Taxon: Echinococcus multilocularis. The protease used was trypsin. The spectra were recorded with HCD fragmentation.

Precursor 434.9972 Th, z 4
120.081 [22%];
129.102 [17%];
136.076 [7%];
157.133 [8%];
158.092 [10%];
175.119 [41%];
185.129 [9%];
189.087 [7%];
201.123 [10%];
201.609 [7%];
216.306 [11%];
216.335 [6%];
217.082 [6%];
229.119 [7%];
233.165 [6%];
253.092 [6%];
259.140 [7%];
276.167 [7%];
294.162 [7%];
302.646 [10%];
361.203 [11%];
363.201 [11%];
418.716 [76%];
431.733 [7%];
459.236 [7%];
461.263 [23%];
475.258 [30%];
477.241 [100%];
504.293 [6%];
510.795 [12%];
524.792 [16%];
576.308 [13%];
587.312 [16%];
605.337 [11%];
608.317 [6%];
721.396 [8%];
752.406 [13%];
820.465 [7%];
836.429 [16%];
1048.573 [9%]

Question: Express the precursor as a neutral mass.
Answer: The expression (m/z − 1.00728) × 4 evaluates to 1735.960 Da.

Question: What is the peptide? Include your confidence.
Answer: LDKGAVHDIVLVGGSTR
Assignment confidence: 99%

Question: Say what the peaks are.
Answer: 175.119 is y(1), 276.167 is y(2), 363.201 is y(3), 477.241 is y(5), 576.308 is y(6), 229.119 is b(2), 721.396 is b(7), 361.203 is b(7)(2+), 836.429 is b(8), 418.716 is b(8)(2+), 475.258 is b(9)(2+), 1048.573 is b(10), 524.792 is b(10)(2+), 158.092 is y(1)-NH3, 259.140 is y(2)-NH3, 201.609 is y(4)-H2O(2+), 459.236 is y(5)-H2O, 201.123 is a(2), 189.087 is internal ST, 253.092 is internal HD

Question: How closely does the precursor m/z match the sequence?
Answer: The error is +0.9 ppm relative to the theoretical m/z of 434.9968.